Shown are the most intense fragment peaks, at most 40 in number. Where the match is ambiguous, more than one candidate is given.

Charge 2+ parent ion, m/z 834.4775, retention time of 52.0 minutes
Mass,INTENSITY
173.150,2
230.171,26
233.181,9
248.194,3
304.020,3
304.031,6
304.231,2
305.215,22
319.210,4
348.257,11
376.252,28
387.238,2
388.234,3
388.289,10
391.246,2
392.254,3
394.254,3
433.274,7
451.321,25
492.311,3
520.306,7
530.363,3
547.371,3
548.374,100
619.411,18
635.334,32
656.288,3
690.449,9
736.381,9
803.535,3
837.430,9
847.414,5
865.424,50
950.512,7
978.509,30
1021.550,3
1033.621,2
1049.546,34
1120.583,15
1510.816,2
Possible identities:
1. [TMTpro]-AGSDTELAAPK[TMTpro] | 0.99
Calculated monoisotopic mass: 1666.9387 Da; Cleavages seen: 10 of 10; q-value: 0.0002; Precursor neutral mass: 1666.940 Da; Order not fixed by the main ion series: none
Peaks accounted for: whole tag (305.22), a1 (348.26), b1 (376.25), b2 (433.27), y1 (451.32), a3 (492.31), b3 (520.31), y2-H2O (530.36), y2 (548.37), y3 (619.41), b4 (635.33), y4 (690.45), b5 (736.38), y5 (803.54), a6 (837.43), b6-H2O (847.41), b6 (865.42), a7 (950.51), b7 (978.51), a8 (1021.55), y7 (1033.62), b8 (1049.55), b9 (1120.58)

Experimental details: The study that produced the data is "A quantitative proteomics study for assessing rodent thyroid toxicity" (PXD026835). Sampled organism(s): Rattus norvegicus. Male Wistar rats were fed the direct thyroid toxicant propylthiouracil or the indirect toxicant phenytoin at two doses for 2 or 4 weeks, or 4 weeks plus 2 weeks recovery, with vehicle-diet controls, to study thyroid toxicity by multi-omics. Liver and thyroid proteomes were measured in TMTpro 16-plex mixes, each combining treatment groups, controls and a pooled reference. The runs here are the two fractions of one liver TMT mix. Conditions of this sample: strain: Wistar (RjHan:WI), male; material: liver; fraction: 1. Protease: trypsin. MS/MS on Q Exactive HF, fragmentation by HCD.